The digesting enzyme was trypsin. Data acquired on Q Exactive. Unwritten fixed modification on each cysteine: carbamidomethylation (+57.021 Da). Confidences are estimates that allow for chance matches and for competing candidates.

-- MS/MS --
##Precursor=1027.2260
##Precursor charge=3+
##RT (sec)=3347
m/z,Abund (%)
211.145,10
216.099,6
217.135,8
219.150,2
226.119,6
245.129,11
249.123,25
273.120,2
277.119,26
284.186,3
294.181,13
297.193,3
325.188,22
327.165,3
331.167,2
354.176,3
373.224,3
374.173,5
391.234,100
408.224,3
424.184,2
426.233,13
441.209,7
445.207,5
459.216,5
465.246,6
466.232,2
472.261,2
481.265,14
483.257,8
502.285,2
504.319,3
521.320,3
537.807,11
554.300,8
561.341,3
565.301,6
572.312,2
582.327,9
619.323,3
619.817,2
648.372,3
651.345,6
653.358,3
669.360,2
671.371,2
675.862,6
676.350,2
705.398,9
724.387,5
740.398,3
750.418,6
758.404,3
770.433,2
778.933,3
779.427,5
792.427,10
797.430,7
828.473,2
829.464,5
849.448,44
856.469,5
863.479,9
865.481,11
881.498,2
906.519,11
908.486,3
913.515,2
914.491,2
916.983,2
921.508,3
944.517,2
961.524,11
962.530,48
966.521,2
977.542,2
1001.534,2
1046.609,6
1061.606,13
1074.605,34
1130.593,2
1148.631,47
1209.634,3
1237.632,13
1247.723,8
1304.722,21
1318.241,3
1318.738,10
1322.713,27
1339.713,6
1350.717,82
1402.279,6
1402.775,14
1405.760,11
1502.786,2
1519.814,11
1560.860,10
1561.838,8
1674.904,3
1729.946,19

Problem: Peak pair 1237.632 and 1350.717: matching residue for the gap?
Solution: With a residue mass of 113.084, leucine or isoleucine (L/I) matches the gap of 113.085.

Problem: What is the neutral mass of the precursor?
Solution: 3078.656 Da, i.e. (m/z − 1.00728) × 3.

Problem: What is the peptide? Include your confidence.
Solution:
1. FEPAPVRPGNTALPLNTGVSVIGSGSGIPFK, probability 0.99

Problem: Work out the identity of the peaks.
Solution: internal-LP = 211.15 | internal-NT = 216.10 | internal-PF-CO = 217.14 | internal-PF = 245.13 | a2 = 249.12 | internal-GNT = 273.12 | b2 = 277.12 | y2 = 294.18 | internal-PLN = 325.19 | y3-H2O = 373.22 | b3 = 374.17 | y3 = 391.23 | internal-PLNT = 426.23 | internal-PGNTA = 441.21 | b4 = 445.21 | internal-PLNTG = 483.26 | y4 = 504.32 | internal-PAPVR = 521.32 | y5 = 561.34 | internal-PLNTGV = 582.33 | b12++ = 619.32 | y6 = 648.37 | b13++ = 675.86 | y7 = 705.40 | b14++ = 724.39 | b7-H2O = 779.43 | y8 = 792.43 | b7 = 797.43 | y9 = 849.45 | y18-H2O++ = 856.47 | y18++ = 865.48 | b18-NH3++ = 908.49 | y19-NH3++ = 913.52 | b18++ = 916.98 | y10-H2O = 944.52 | y10 = 962.53 | b19++ = 966.52 | b20-NH3++ = 1001.53 | y11 = 1061.61 | y12 = 1148.63 | a12 = 1209.63 | b12 = 1237.63 | y14 = 1304.72 | y27++ = 1318.24 | b13 = 1350.72 | y29++ = 1402.28 | y29++ M+1 = 1402.78 | y15 = 1405.76 | y16-NH3 = 1502.79 | y16 = 1519.81 | b15 = 1560.86 | b16 = 1674.90 | y18 = 1729.95

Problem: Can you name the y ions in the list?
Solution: y2, y3, y4, y5, y6, y7, y8, y9, y10, y11, y12, y14, y15, y16, y18, y27 and y29.